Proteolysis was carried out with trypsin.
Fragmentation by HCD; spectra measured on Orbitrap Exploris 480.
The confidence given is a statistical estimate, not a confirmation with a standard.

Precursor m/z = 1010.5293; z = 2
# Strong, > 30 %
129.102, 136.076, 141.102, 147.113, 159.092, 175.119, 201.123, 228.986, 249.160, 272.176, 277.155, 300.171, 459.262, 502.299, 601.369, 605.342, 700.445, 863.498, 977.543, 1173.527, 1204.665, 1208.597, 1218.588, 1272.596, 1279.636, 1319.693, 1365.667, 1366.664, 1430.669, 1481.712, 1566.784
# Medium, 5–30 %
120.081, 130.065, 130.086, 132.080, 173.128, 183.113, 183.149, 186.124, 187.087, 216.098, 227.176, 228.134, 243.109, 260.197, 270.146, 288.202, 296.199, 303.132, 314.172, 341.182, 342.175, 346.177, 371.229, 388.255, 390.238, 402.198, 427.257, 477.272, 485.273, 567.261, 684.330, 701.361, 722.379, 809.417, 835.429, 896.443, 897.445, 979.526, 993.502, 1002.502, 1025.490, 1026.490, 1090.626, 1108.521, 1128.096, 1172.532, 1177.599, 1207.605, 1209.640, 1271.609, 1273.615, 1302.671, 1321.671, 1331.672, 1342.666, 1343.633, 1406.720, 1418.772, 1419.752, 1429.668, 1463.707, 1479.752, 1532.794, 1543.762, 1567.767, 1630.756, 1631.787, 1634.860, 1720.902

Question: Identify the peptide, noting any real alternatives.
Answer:
  LWSTNVN[Deamidated]NLNYVVNQIK, 0.95

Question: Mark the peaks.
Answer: 129.102 (y1-H2O); 130.086 (y1-NH3); 136.076 (imm. Y); 147.113 (y1); 159.092 (imm. W); 260.197 (y2); 272.176 (a2); 300.171 (b2); 303.132 (STN internal); 342.175 (NLN internal); 371.229 (y3-NH3); 388.255 (y3); 402.198 (STNV internal); 485.273 (y4-NH3); 502.299 (y4); 601.369 (y5); 684.330 (b6-NH3); 700.445 (y6); 701.361 (b6); 863.498 (y7); 977.543 (y8); 1026.490 (b9-NH3); 1090.626 (y9); 1204.665 (y10); 1302.671 (y11-NH3); 1319.693 (y11); 1418.772 (y12); 1532.794 (y13); 1720.902 (y15)

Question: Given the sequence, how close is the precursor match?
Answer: That is an error of +0.7 ppm, since the calculated m/z is 1010.5285.

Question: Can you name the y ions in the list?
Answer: y1, y2, y3, y4, y5, y6, y7, y8, y9, y10, y11, y12, y13 and y15.

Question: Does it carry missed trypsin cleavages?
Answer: There are none.

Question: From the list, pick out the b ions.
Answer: b2 and b6.